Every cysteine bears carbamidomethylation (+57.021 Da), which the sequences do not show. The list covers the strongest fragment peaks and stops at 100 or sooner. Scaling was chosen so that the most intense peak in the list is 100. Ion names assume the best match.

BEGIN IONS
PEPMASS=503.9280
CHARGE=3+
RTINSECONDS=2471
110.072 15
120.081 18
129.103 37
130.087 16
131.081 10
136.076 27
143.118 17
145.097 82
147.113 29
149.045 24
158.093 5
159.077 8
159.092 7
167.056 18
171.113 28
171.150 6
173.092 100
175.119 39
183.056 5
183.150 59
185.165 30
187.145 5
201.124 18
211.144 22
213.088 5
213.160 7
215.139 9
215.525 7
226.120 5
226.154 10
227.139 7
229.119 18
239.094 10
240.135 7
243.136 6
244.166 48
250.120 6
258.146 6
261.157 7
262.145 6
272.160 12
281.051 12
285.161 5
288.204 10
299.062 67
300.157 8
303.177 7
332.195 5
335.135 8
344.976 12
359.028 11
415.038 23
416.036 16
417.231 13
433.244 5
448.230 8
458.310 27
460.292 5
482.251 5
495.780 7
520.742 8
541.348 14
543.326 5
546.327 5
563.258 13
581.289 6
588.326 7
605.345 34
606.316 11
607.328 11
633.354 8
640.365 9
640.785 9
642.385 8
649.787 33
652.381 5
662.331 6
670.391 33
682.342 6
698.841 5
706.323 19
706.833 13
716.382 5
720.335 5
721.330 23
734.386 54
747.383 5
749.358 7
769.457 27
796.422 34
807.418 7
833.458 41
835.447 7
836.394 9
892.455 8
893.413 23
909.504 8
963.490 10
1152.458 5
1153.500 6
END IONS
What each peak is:
147.113: y1
244.166: y2
272.160: y5^2+
640.365: y6
963.490: y9
482.251: y9^2+
698.841: y13^2+
171.113: b2
285.161: b3
682.342: b13^2+
129.103: y1-18
130.087: y1-17
226.154: y2-18
227.139: y2-17
143.118: a2
110.072: H immonium
136.076: Y immonium
Peptide: IGNYVGEHPDALPK (probable)
Mods: none | Chemical formula: C68H104N18O21 | Calculated monoisotopic mass: 1508.7623 Da | Matched intensity: 18% | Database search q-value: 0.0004 | Protein: Vacuolar protein sorting-associated protein 35 (Esi_0059_0118, D8LQA0) | Measured neutral mass: 1508.762 Da
Further peaks fit a co-eluting peptide: TAVEM[Oxidation]GLLR (2+, m/z 503.27): b2 173.092, y1 175.119, y2 288.204, y4 458.310, y5 605.345, y6 734.386, y7 833.458

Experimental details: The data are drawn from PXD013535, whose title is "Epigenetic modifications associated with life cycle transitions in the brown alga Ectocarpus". Species sampled: Ectocarpus siliculosus. Sample conditions: strain: Ec32; material: histones from isolated nuclei; extract: acid-extracted histones, SDS-PAGE gel band, protease digest. Peptides were produced with trypsin as the protease. MS/MS on Q Exactive HF-X, fragmentation by HCD.